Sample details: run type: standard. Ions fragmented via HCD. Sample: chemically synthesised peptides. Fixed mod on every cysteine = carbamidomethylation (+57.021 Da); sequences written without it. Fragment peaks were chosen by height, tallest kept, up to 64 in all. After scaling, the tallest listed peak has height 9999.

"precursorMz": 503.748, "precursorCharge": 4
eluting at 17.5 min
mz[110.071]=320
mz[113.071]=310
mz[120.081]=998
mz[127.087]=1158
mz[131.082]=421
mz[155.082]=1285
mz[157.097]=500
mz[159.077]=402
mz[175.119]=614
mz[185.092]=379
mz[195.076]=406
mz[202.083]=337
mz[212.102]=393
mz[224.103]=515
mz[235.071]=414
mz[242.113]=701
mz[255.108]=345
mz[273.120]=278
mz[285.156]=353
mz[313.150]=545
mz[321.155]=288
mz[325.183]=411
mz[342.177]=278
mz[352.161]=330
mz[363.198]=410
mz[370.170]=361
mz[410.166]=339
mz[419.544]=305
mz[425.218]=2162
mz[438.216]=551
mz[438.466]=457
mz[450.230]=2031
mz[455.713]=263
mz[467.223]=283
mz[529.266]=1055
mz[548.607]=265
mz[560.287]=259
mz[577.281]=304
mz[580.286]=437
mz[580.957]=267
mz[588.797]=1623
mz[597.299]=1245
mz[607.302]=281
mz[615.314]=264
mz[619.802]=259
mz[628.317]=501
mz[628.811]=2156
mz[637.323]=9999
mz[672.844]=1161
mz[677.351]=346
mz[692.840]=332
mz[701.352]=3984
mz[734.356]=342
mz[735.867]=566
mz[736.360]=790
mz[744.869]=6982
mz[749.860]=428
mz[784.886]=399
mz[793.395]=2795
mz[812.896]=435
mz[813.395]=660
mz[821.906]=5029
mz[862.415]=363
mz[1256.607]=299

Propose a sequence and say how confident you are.
ASNPGPSGAPGTRQHFSTSR (confident)

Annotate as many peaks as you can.
* 175.119 = y1
* 363.198 = y3
* 450.230 = y4
* 597.299 = y5
* 734.356 = y6
* 862.415 = y7
* 560.287 = y9++
* 588.797 = y10++
* 637.323 = y11++
* 425.218 = y11+++
* 672.844 = y12++
* 701.352 = y13++
* 744.869 = y14++
* 793.395 = y15++
* 529.266 = y15+++
* 821.906 = y16++
* 159.077 = b2
* 273.120 = b3
* 370.170 = b4
* 580.286 = y10-NH3++
* 1256.607 = y11-NH3
* 628.317 = y11-H2O++
* 628.811 = y11-NH3++
* 692.840 = y13-NH3++
* 735.867 = y14-H2O++
* 736.360 = y14-NH3++
* 784.886 = y15-NH3++
* 812.896 = y16-H2O++
* 813.395 = y16-NH3++
* 255.108 = b3-H2O
* 352.161 = b4-H2O
* 410.166 = b5-NH3
* 131.082 = a2
* 342.177 = a4
* 127.087 = int PG-CO
* 155.082 = int PG
* 157.097 = int PS-CO
* 185.092 = int PS
* 202.083 = int SN
* 212.102 = int NP
* 224.103 = int GPS-H2O
* 242.113 = int GPS
* 313.150 = int PSGA
* 467.223 = int PGPSGA
* 677.351 = int PGTRQH
* 110.071 = immonium H
* 120.081 = immonium F

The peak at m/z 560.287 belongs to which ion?
mz=560.287; ion=y9++; description=the last 9 residues (TRQHFSTSR), charge 2+

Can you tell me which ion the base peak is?
At m/z 637.323: y11++, corresponding to the last 11 residues (PGTRQHFSTSR), charge 2+.